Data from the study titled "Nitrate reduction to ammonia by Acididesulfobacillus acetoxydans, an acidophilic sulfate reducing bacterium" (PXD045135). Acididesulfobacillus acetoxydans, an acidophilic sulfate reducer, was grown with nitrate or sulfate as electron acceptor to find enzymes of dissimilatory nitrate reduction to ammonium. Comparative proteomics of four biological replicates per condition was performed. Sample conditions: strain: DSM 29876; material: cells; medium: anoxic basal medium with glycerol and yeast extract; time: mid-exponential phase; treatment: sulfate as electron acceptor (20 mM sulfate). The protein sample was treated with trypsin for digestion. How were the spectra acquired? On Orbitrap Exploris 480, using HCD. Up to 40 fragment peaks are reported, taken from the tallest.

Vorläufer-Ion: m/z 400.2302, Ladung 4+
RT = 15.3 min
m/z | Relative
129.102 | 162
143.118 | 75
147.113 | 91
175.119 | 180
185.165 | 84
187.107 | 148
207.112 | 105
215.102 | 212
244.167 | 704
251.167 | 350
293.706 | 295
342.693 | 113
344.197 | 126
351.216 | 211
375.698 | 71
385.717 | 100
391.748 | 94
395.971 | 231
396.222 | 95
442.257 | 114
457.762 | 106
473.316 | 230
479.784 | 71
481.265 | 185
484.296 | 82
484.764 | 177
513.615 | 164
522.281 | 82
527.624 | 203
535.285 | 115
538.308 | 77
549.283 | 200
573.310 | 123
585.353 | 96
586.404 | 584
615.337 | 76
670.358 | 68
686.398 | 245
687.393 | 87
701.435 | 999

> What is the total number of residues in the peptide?
It has 13 residues.

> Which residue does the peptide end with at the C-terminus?
The residue is arginine (R).

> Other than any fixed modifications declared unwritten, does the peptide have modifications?
Negative.

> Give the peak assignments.
175.119 y1 +R
251.167 y4(2+) +LGR
687.393 y6 +GE
344.197 y6(2+)
457.762 y8(2+) +NI
522.281 y9(2+) +E
481.265 y12(3+) +RLE
342.693 b5(2+)
484.764 b8(2+) +NIG
549.283 b9(2+) +E
484.296 y4-NH3
670.358 y6-NH3
538.308 b4-NH3
395.971 parent-NH3(4+)
396.222 parent-NH3(4+)+i

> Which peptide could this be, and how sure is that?
RRLEENIGELGRR
How sure: near certain, 99%

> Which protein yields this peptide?
Methionine synthase vitamin-B12 independent (DEACI_0215, A0A8S0VYC9), residues 317 to 329.

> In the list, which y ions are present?
y1, y4, y6, y8, y9 and y12.

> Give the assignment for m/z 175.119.
Assignment for m/z 175.119: y1, i.e. the last residue (R), charge 1+.

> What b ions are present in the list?
b5, b8 and b9.